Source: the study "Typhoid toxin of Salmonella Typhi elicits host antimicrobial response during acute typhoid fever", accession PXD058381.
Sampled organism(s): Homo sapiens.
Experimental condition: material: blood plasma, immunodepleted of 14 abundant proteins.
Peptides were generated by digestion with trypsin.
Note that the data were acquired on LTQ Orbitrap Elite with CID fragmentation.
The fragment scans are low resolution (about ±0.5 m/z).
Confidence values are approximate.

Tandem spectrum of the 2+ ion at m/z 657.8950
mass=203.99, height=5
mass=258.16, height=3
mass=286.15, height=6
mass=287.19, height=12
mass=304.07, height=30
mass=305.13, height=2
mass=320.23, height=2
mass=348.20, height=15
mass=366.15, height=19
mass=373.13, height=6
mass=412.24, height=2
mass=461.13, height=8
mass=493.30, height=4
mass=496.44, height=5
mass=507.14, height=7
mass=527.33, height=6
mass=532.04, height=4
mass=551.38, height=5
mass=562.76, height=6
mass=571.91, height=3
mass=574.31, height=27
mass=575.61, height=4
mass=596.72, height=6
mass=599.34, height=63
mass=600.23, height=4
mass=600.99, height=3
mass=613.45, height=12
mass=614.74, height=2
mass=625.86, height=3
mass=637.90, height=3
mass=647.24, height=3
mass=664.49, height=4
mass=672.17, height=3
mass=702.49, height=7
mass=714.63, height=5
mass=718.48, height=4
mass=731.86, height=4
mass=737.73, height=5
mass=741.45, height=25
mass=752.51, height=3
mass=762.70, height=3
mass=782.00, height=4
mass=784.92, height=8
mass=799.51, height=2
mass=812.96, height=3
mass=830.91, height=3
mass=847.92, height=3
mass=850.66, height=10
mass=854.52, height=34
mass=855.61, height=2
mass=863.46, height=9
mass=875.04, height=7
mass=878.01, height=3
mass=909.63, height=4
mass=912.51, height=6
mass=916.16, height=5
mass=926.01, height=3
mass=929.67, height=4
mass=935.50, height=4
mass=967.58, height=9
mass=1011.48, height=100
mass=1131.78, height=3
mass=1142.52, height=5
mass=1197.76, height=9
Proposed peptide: [+27.9949]-GYVIIKPLVWV
Assignment confidence: 85%
Modified residues: formylation on the N-terminus
Chemical formula: C67H103N13O14
Calculated mass: 1313.7747 Da
Precursor mass error: +0.5 ppm
Intensity explained: 64%
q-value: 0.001
Protein match: Serum amyloid P-component (APCS, P02743)
Protein positions: 213-223
Organism: Homo sapiens
Measured neutral mass: 1313.775 Da
Stretches of unproven order: G1-V3
Peaks accounted for:
* 1011.48 = b9
* 599.34 = b10^2
* 854.52 = y7
* 304.07 = y2
* 574.31 = b5
* 741.45 = y6
* 348.20 = b3
* 287.19 = y2-NH3
* 613.45 = y5
* 967.58 = y8
* 1197.76 = b10
* 461.13 = b4
* 702.49 = b6
* 912.51 = b8
* 286.15 = y2-H2O
* 855.61 = y7 iso1
* 320.23 = a3
* 799.51 = b7